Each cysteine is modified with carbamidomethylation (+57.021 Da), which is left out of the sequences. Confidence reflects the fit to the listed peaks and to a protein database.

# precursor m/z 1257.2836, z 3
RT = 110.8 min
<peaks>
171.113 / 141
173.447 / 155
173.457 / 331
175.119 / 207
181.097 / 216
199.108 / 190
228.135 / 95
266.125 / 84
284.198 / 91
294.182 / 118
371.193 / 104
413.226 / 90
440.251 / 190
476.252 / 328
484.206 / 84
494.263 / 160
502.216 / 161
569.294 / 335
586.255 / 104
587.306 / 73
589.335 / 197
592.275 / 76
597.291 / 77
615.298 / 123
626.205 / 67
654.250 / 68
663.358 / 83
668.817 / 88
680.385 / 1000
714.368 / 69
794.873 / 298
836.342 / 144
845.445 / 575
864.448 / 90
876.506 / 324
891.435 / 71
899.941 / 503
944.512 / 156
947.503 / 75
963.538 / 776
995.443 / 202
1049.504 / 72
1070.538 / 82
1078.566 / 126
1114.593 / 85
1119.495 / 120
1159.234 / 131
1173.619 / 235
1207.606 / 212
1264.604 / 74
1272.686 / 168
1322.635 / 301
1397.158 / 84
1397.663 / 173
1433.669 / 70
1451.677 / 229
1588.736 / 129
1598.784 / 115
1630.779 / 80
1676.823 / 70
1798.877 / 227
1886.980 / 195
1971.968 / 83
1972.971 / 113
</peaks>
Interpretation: [Gln->pyro-Glu]-QAIPTIQEIHQSDADLLDPLHEDEDSPVPGLTHR
Reliability: 0.99
Molecular formula: C163H253N45O58 | Error: +1.6 ppm | Matched intensity: 67% | Protein: L-lysine 2,3-aminomutase (kamA, Q8RHX4) | Location: 81-114 | Neutral mass: 3768.829 Da | Residues whose order the peaks leave open: Q1-T5, I6-E8, S12-D15, L16-D18, P19-L20, P27-V28, P29-L31, T32-H33
Labelled peaks: 171.113 internal GL; 175.119 y1; 181.097 internal PT-H2O; 199.108 internal PT; 266.125 internal HQ; 294.182 internal PVP; 371.193 internal IQE; 413.226 y3; 440.251 internal PTIQ; 476.252 b5-H2O; 494.263 b5; 569.294 internal PTIQE; 589.335 b6-H2O; 592.275 internal PLHED; 663.358 y6-NH3; 680.385 y6; 794.873 y14^2; 864.448 b8; 876.506 y8; 891.435 y16-NH3^2; 899.941 y16^2; 963.538 y9; 1070.538 y19^2; 1078.566 y10; 1114.593 b10; 1207.606 y11; 1264.604 y23^2; 1322.635 y12; 1397.158 y25^2; 1397.663 y25^2 isotope; 1433.669 y13-H2O; 1451.677 y13; 1588.736 y14; 1630.779 b15; 1798.877 y16; 1971.968 b18; 1972.971 b18 isotope

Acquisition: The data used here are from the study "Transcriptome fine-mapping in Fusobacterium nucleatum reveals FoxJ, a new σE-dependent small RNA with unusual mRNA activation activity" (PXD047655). Sample source (organism): Fusobacterium nucleatum subsp. nucleatum ATCC 23726. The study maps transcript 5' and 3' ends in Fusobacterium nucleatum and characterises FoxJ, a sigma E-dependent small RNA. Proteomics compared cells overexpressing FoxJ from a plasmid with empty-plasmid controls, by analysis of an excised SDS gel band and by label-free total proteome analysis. Sample conditions: strain: ATCC 23726; material: cells; genome: NZ_CP028109.1. Enzyme: trypsin. MS/MS on Orbitrap Fusion, fragmentation by HCD.